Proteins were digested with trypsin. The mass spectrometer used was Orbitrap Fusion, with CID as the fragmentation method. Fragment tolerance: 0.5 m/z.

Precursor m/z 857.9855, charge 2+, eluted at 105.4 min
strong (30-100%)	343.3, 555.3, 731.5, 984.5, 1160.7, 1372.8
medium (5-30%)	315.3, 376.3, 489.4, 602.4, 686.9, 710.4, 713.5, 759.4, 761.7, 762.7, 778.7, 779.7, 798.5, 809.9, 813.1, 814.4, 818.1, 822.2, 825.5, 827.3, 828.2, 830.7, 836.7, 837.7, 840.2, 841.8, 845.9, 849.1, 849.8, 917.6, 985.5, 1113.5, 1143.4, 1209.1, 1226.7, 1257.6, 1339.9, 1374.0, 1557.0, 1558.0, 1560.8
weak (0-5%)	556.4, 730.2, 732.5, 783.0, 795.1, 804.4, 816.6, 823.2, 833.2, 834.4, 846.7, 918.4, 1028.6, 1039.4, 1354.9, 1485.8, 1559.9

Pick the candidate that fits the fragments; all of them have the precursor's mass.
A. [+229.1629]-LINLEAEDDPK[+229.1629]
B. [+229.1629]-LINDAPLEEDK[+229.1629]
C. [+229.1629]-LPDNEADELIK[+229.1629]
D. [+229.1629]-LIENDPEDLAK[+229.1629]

Which one? C, [+229.1629]-LPDNEADELIK[+229.1629]. Matched b and y ion counts: 5 for A, 5 for B, 16 for C and 7 for D.

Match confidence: confident, 99%
What each peak is:
ion	m/z
a1+	315.3
b1+	343.3
y1+	376.3
y2+	489.4
b3+	555.3
b3+ isotope	556.4
y3+	602.4
y10++	686.9
y4-H2O+	713.5
y4+	731.5
y4+ isotope	732.5
b5+	798.5
prec-H2O++	849.1
prec-NH3++	849.8
y6+	917.6
y6+ isotope	918.4
b7+	984.5
b7+ isotope	985.5
y7-H2O+	1028.6
b8+	1113.5
y8+	1160.7
b9+	1226.7
y9-H2O+	1257.6
b10+	1339.9
y10-H2O+	1354.9
y10+	1372.8